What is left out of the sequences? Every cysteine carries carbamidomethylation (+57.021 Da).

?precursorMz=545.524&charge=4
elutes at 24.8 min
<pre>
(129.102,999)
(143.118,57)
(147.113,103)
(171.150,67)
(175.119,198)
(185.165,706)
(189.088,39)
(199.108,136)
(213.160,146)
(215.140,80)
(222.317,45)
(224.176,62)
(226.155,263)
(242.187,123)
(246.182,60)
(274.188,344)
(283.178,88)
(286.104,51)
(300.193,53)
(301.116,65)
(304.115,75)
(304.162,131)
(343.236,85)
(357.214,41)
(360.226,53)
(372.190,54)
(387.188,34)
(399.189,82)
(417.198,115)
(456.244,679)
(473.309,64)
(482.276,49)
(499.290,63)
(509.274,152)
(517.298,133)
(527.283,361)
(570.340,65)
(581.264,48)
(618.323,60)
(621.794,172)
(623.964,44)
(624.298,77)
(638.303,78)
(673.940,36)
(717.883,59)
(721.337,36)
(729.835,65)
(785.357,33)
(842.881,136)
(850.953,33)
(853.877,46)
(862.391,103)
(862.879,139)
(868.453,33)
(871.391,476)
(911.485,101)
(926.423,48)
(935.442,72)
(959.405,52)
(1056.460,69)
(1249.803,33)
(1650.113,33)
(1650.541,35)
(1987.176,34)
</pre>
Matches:
  VLPKGPESESEDHRASGEVR (99%)
Mods: none
Monoisotopic mass: 2178.0665 Da
Intensity explained: 53%
Backbone bonds with an ion: 10 of 19
From protein: DNA-dependent protein kinase catalytic subunit (PRKDC, P78527)
Protein positions: 496-515
Observed mass: 2178.067 Da
Stretches of unproven order: V1-L2, P6-E7, S8-E9, S10-D12, H13-R14, A15-E18
Matched peaks: {"175.119": "y1", "274.188": "y2", "618.323": "y6", "911.485": "y8", "456.244": "y8 2+", "621.794": "y11 2+", "729.835": "y13 2+", "842.881": "y15 2+", "871.391": "y16 2+", "581.264": "y16 3+", "935.442": "y17 2+", "623.964": "y17 3+", "213.160": "b2", "785.357": "y14-H2O 2+", "862.391": "y16-H2O 2+", "862.879": "y16-NH3 2+", "926.423": "y17-H2O 2+", "185.165": "a2", "226.155": "PK internal", "283.178": "PKG internal", "286.104": "SES-H2O internal", "304.115": "SES internal", "509.274": "PKGPE internal", "624.298": "y17 3+ 13C"}

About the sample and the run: The analysed material came from Homo sapiens. Conditions of this sample: clinical group: histologically normal; time: fetal; material: liver; extract: basic reversed-phase peptide fractionation; method: basic reversed-phase fractionation, LTQ Orbitrap Elite; fraction: 23. The technique used to fragment the peptides was HCD.